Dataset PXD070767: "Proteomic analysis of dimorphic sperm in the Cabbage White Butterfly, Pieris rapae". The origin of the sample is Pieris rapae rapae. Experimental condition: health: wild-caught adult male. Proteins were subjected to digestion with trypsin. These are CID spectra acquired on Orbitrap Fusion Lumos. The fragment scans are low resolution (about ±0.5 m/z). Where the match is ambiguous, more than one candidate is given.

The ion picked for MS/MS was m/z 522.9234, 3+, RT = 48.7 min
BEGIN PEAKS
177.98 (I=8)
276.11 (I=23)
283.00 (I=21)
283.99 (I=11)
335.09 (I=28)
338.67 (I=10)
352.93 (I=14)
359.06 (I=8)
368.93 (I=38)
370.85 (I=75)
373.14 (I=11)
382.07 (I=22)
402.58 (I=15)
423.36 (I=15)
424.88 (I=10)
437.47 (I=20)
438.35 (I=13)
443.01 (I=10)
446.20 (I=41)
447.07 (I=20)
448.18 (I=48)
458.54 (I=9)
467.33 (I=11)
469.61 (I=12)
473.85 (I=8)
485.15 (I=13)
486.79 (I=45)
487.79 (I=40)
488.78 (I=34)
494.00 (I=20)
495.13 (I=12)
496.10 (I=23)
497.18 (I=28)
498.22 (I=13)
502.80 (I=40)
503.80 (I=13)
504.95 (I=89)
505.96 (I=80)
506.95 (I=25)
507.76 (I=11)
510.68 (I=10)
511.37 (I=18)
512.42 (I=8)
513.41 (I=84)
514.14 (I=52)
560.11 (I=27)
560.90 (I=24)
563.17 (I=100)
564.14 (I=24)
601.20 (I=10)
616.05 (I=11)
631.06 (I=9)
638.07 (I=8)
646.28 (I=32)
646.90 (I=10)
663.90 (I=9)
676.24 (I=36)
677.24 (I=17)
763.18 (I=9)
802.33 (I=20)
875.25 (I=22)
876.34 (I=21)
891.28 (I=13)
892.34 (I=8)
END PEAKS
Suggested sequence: FKTQEEQLDIC[+57.0215]R (prob. 0.99)
Elemental formula: C66H107N19O23S | Theoretical neutral mass: 1565.7508 Da | Precursor mass error: -1.5 ppm | Matched intensity: 33% | Bond coverage: 8 of 11 | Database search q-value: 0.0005 | Residues the ladder does not order: T3-E5, C11-R12
Peak identities:
276.11 b2
335.09 y2
338.67 y5 2+
359.06 b3-H2O
373.14 b6-H2O 2+
382.07 b6 2+
402.58 y6 2+
446.20 b7 2+
448.18 y3
467.33 y7 2+
473.85 y11 3+
502.80 b8 2+
560.11 b9 2+
563.17 y4
564.14 y4 13C
646.28 y10 2+
676.24 y5
677.24 y5 13C
891.28 b7
892.34 b7 13C